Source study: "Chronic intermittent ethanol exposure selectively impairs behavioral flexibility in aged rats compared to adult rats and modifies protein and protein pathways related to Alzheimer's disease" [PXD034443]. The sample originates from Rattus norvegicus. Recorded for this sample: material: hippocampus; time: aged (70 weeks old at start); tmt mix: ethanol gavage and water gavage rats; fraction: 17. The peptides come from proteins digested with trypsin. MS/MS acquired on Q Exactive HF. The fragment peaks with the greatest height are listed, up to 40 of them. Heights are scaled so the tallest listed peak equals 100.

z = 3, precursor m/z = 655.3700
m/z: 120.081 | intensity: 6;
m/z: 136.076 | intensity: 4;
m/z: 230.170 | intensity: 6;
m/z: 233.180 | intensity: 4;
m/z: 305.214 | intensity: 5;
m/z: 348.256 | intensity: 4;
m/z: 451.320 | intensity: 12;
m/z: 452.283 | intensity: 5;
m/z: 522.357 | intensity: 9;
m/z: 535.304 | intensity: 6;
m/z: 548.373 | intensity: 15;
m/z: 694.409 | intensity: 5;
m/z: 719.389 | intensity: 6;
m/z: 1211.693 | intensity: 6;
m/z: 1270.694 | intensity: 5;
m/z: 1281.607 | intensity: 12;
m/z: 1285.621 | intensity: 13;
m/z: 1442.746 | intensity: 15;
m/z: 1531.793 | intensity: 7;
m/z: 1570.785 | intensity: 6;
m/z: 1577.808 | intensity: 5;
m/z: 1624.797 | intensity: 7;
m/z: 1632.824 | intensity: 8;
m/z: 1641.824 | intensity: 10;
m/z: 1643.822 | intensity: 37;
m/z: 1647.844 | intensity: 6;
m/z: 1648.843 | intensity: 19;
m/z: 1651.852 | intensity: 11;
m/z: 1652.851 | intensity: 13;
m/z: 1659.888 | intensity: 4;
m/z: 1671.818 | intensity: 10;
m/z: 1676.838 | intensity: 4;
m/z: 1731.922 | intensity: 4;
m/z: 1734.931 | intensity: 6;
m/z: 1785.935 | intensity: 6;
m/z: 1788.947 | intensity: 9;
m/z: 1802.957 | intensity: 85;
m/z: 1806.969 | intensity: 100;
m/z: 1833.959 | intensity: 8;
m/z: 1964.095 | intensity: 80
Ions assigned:
mz,ion
451.32,y1 +K[TMTpro]
522.36,y2 +A
1270.69,y8
452.28,b1 +[TMTpro]-F
694.41,b3 +LE
1442.75,b9
1964.10,precursor
120.08,imm. F
305.21,cleaved tag
Proposed peptides:
1. [TMTpro]-FLEQLQELDAK[TMTpro] plus a sodium ion in place of a proton (+21.982 Da), site not determined, 30%
Observed mass: 1963.088 Da